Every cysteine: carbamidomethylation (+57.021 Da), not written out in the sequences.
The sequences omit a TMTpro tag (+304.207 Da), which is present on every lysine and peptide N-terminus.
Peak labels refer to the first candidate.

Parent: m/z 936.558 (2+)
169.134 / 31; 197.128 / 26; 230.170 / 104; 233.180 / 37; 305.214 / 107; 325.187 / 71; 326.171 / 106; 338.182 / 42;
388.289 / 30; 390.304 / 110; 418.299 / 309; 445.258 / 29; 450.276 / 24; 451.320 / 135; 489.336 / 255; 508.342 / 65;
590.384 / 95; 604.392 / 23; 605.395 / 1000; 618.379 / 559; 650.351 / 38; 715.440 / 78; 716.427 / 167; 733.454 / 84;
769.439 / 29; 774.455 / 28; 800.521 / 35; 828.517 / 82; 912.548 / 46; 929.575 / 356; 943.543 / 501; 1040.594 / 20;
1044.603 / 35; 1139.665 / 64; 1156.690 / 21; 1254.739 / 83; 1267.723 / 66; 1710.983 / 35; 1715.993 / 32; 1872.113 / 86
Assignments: 605.395: y3+ | 618.379: b3+ | 943.543: b6+ | 929.575: y6+ | 418.299: b1+ | 489.336: b2+ | 716.427: y4-NH3+ | 451.320: y1+ | 390.304: a1+ | 305.214: intact tag | 326.171: PLD internal | 590.384: a3+ | 1872.113: parent+ | 733.454: y4+ | 1254.739: y9+ | 828.517: b5+ | 715.440: y4-H2O+ | 325.187: PVQ internal | 1267.723: b9+ | 508.342: y2+ | 1139.665: b8+ | 912.548: y6-NH3+ | 650.351: PLDPVQ internal | 800.521: a5+ | 1044.603: y7+ | 169.134: PV-CO internal | 197.128: PV internal | 1040.594: b7+
Possible identities:
1) LAEPLDPVQPGK, probability 99%
Formula: C73[13C]14H144N16[15N]4O24
Monoisotopic mass: 1871.1013 Da
Cleavages seen: 10 of 11
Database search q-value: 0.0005
Species: Homo sapiens

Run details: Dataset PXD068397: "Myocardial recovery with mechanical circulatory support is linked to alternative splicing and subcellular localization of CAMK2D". Sample from Homo sapiens. The digestion used trypsin. Mass spectrometer used: Q Exactive HF-X. Fragment m/z values are singly charged equivalents where a charge could be assigned, and as recorded otherwise.